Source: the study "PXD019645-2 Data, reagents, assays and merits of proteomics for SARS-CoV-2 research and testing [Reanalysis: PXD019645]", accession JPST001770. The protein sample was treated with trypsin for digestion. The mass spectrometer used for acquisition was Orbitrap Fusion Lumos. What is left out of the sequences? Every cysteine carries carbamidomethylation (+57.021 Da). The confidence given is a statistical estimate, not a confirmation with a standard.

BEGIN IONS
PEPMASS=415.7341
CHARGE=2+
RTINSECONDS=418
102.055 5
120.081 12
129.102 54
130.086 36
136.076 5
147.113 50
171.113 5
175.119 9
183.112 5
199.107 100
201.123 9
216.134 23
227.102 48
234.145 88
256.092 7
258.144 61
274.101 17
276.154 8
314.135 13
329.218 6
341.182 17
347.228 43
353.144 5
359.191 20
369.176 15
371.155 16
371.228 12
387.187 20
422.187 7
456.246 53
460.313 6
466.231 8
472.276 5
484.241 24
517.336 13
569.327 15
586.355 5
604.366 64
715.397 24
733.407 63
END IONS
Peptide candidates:
#1 DTPLGISK	toss-up
#2 DTPGLISK	toss-up
The peaks leave doubt about the order of one residue pair.
Neutral mass: 829.454 Da
Peak annotations, assuming the first: y_1-18 129.10 | y_1-17 130.09 | y_1 147.11 | y_2-18 216.13 | y_2 234.15 | internal GIS 258.14 | b_3 314.14 | y_3-18 329.22 | y_3 347.23 | internal LGIS 371.23 | a_5 456.25 | b_5-18 466.23 | b_5 484.24 | y_5 517.34